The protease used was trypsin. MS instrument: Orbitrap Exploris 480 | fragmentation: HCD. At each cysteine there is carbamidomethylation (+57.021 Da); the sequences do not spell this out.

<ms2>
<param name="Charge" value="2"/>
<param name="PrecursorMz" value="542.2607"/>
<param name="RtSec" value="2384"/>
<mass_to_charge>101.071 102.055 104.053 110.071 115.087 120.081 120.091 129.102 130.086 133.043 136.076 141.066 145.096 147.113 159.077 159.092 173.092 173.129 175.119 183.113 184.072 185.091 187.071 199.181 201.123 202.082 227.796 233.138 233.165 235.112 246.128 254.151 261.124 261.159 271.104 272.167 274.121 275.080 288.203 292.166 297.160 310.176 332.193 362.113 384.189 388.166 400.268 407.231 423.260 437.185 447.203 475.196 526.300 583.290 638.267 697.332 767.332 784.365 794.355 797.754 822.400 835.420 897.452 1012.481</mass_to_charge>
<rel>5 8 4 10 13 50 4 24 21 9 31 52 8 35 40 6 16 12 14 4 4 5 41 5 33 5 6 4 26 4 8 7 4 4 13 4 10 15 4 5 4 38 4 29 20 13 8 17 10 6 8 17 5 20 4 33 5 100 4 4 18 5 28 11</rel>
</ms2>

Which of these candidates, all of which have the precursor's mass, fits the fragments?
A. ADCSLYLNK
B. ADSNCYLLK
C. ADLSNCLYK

Which one? C, ADLSNCLYK.

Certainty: secure
Interpreted peaks: 784.365 = y6; 187.071 = b2; 159.077 = a2; 310.176 = y2; 147.113 = y1; 697.332 = y5; 201.123 = internal LS; 136.076 = imm. Y; 362.113 = internal SNC; 897.452 = y7; 129.102 = y1-H2O; 130.086 = y1-NH3; 583.290 = y4; 475.196 = internal LSNC; 275.080 = internal NC; 388.166 = internal NCL; 173.129 = internal LS-CO; 1012.481 = y8; 423.260 = y3; 274.121 = internal CL; 133.043 = imm. C(cam); 246.128 = internal CL-CO; 437.185 = internal CLY; 767.332 = y6-NH3; 292.166 = y2-H2O; 202.082 = internal SN; 184.072 = internal SN-H2O; 183.113 = internal LS-H2O